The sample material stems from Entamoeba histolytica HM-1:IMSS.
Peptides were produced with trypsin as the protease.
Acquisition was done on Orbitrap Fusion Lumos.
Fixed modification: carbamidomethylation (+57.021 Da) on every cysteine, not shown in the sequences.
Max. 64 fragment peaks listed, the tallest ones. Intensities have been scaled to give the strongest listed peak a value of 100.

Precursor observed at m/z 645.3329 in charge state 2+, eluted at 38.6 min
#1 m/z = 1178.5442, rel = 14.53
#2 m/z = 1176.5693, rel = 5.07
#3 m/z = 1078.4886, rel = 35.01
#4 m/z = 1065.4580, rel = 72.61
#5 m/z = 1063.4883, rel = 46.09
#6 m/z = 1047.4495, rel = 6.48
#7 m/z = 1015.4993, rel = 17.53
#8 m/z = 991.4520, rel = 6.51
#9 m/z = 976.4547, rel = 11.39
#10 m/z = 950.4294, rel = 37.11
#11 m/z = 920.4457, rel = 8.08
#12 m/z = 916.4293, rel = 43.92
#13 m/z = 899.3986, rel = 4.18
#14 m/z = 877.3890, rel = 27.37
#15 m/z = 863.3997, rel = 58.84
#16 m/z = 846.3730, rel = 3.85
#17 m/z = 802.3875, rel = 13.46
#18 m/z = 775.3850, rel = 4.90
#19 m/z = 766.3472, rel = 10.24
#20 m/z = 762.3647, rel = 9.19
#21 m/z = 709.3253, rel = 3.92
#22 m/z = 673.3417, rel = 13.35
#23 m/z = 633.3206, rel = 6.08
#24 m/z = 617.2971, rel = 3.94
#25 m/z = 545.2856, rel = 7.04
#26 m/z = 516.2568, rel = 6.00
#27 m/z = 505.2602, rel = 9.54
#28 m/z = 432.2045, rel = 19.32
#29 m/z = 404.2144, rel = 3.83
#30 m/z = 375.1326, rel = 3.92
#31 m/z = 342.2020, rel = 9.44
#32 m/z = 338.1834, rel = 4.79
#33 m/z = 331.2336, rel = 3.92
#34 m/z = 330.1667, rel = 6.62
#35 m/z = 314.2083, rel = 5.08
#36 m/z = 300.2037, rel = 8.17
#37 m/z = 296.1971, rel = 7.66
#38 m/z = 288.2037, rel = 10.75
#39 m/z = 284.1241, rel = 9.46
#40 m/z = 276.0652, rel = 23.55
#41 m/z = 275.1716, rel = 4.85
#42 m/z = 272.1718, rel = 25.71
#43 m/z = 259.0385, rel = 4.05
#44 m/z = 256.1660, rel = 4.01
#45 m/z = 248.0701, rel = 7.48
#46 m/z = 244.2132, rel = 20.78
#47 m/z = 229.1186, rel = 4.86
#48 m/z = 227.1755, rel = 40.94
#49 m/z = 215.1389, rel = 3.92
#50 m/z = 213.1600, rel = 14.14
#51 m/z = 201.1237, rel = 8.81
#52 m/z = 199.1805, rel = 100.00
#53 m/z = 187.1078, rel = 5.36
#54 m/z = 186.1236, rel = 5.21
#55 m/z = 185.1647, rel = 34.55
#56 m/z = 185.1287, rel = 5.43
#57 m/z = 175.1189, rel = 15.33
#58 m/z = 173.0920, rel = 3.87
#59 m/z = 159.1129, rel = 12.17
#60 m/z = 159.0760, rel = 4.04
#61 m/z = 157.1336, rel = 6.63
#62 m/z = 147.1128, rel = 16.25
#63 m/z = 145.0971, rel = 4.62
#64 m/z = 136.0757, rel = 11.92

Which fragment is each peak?
y1 +K at 147.1128; y2 +Q at 275.1716; y3 +E at 404.2144; y4 +T at 505.2602; y5 +Q at 633.3206; y6 +E at 762.3647; y7 +D at 877.3890; y8 +V at 976.4547; y9 +S at 1063.4883; y10 +L at 1176.5693; b2 +LL at 227.1755; b3 +S at 314.2083; b9 at 1015.4993; b3-H2O at 296.1971; a2 at 199.1805

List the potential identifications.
{"LLSVDEQTEQK": "confident, 99%"}
Probably mixed in: DCVNEQCIPR, charge 2, m/z 645.78; its peaks: y1 at 175.1189; y2 at 272.1718; b2 at 276.0652; b3 at 375.1326; y4 at 545.2856; y5 at 673.3417; y6 at 802.3875; y7 at 916.4293